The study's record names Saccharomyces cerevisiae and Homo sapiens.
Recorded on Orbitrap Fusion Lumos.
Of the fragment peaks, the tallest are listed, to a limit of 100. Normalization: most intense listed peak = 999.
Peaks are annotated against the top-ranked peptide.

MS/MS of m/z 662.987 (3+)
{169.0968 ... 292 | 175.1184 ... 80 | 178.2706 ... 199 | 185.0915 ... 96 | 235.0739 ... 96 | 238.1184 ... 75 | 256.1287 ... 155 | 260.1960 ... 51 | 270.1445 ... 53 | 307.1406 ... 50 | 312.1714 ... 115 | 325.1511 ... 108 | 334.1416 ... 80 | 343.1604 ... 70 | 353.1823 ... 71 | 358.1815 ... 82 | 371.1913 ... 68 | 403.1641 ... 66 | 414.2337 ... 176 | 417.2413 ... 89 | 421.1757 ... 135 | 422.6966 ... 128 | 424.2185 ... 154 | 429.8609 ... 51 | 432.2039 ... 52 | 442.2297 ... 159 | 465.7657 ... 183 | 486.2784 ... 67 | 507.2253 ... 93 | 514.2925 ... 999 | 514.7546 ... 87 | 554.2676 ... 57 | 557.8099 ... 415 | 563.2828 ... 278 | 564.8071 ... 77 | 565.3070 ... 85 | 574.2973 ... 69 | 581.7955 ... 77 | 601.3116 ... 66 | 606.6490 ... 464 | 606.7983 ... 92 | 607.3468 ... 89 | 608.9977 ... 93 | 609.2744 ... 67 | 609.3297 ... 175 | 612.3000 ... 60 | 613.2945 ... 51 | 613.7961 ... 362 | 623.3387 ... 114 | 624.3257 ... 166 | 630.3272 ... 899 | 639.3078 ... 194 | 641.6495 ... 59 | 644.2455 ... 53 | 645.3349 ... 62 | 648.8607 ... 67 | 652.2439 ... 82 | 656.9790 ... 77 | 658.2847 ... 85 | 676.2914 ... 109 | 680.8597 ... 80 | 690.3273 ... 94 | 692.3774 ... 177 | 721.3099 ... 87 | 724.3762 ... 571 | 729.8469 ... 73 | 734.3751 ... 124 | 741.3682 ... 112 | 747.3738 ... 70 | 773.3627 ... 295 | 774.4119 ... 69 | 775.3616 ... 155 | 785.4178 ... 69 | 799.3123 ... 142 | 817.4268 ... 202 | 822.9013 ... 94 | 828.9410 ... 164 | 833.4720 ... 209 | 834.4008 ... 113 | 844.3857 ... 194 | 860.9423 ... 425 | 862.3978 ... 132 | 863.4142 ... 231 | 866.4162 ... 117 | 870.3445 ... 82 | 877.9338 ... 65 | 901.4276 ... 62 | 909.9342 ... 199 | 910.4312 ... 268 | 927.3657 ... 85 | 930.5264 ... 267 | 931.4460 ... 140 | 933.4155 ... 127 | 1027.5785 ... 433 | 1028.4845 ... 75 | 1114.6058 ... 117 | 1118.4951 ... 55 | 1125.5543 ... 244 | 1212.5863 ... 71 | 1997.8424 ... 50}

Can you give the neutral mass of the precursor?
1985.939 Da, found by subtracting 1.00728 from the m/z and multiplying the difference by 3.

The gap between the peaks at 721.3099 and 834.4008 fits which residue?
Subtraction gives 113.0909, which matches the residue mass of leucine or isoleucine (L/I) (113.0841).

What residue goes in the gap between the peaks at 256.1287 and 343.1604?
Subtraction gives 87.0317, which matches the residue mass of serine (S) (87.0320).

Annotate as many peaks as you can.
175.1184 is y1 +R | 721.3099 is y5 | 834.4008 is y6 +L | 931.4460 is y7 +P | 514.7546 is y8++ +P | 1125.5543 is y9 +P | 563.2828 is y9++ | 1212.5863 is y10 +S | 606.7983 is y10++ | 729.8469 is y12++ +M[Oxidation]V | 773.3627 is y13++ +S | 822.9013 is y14++ +V | 866.4162 is y15++ +S | 909.9342 is y16++ +S | 639.3078 is y17+++ +P | 169.0968 is b2 +AP | 256.1287 is b3 +S | 343.1604 is b4 +S | 442.2297 is b5 +V | 676.2914 is b7 +SM[Oxidation] | 775.3616 is b8 +V | 862.3978 is b9 +S | 358.1815 is y3-H3PO4 | 486.2784 is y4-H3PO4 | 623.3387 is y5-H3PO4 | 312.1714 is y5-H3PO4++ | 833.4720 is y7-H3PO4 | 417.2413 is y7-H3PO4++ | 930.5264 is y8-H3PO4 | 465.7657 is y8-H3PO4++ | 1027.5785 is y9-H3PO4 | 514.2925 is y9-H3PO4++ | 554.2676 is y9-H2O++ | 1114.6058 is y10-H3PO4 | 557.8099 is y10-H3PO4++ | 607.3468 is y11-H3PO4++ | 680.8597 is y12-H3PO4++ | 724.3762 is y13-H3PO4++ | 741.3682 is y13-CH4SO++ | 817.4268 is y15-H3PO4++ | 860.9423 is y16-H3PO4++ | 877.9338 is y16-CH4SO++ | 901.4276 is y16-NH3++ | 238.1184 is b3-H2O | 325.1511 is b4-H2O | 424.2185 is b5-H2O | 612.3000 is b7-CH4SO | 658.2847 is b7-H2O | 844.3857 is b9-H2O | 414.2337 is a5 | 747.3738 is a8 | 630.3272 is prec-H3PO4+++ | 641.6495 is prec-CH4SO+++ | 656.9790 is prec-H2O+++ | 185.0915 is int PS | 235.0739 is int SM[Oxidation] | 334.1416 is int VSM[Oxidation] | 371.1913 is int PSSV | 421.1757 is int SVSM[Oxidation] | 910.4312 is y16++ M+1

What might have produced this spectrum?
  APSSVSM[Oxidation]VSPPPLHKNS[Phospho]R, 99%